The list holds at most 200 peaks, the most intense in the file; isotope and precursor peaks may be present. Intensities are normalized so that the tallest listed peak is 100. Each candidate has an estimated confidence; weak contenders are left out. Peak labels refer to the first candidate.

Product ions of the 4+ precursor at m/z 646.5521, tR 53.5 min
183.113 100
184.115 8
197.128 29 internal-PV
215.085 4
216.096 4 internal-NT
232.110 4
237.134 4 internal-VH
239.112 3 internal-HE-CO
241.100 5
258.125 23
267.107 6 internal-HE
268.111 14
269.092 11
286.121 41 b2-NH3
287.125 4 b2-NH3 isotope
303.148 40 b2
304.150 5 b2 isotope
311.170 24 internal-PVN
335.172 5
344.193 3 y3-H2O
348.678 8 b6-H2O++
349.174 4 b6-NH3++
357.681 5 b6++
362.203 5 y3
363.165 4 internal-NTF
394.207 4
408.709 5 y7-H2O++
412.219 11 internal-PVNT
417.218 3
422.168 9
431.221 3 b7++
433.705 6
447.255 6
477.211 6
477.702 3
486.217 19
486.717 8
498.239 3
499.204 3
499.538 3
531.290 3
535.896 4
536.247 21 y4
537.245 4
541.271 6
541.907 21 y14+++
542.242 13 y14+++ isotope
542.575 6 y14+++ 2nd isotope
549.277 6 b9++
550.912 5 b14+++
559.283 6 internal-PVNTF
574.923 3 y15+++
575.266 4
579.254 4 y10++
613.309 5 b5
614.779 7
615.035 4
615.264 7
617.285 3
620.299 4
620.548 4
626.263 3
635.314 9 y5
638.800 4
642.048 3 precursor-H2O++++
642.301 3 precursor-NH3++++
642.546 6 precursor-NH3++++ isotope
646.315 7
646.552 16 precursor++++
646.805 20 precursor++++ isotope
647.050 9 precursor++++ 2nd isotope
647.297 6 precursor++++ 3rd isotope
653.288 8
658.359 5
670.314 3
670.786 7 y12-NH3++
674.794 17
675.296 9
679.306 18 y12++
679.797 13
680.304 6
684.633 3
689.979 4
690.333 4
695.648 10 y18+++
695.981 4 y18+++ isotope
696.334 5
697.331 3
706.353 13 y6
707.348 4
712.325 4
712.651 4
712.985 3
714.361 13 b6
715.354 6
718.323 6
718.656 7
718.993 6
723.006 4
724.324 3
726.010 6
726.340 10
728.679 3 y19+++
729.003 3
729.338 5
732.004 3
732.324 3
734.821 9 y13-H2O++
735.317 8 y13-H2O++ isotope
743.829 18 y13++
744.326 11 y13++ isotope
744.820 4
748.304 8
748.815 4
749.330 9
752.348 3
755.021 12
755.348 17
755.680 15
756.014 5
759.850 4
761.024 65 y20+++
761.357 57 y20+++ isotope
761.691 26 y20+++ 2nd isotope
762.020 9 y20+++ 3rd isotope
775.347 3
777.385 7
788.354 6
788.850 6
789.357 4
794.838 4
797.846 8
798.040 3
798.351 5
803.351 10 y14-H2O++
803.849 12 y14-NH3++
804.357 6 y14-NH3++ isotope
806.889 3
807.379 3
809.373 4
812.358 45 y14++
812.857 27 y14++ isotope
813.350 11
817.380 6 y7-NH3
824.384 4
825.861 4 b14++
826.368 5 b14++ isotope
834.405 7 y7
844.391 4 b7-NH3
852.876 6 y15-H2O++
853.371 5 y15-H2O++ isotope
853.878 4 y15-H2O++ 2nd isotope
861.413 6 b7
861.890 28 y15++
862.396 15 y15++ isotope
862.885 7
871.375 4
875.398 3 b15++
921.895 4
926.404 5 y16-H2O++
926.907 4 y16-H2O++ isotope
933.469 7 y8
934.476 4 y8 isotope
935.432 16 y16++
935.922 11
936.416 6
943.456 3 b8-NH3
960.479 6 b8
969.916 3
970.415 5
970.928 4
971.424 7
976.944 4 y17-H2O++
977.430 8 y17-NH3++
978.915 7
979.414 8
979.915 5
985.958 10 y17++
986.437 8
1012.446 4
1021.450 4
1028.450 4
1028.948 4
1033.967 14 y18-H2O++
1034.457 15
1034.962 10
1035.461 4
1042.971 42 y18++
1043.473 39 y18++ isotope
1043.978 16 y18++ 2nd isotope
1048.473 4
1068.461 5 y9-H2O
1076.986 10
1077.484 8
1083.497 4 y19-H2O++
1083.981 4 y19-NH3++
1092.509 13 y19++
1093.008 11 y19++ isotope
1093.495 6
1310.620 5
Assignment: C[Propionamide]KPVNTFVHESLADVQAVC[Propionamide]SQK, carrying a calcium ion in place of two protons (+37.947 Da) at an undetermined site (confidence 0.90)
Source protein: Ribonuclease pancreatic (RNASE1, P61823); Protein positions: 66-87; Protein's organism: Bos taurus; Precursor neutral mass: 2582.179 Da

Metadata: The biological source of the sample is Mus musculus. Conditions of this sample: strain: NIH-3T3; material: fibroblast cells; treatment: retroviral transduction of ARHGAP36-LAP; time: 24 hours after transduction; medium: DMEM with 10% calf serum; extract: LAP tandem affinity purification (anti-GFP and S-protein beads), on-bead digest. The protein sample was treated with trypsin for digestion.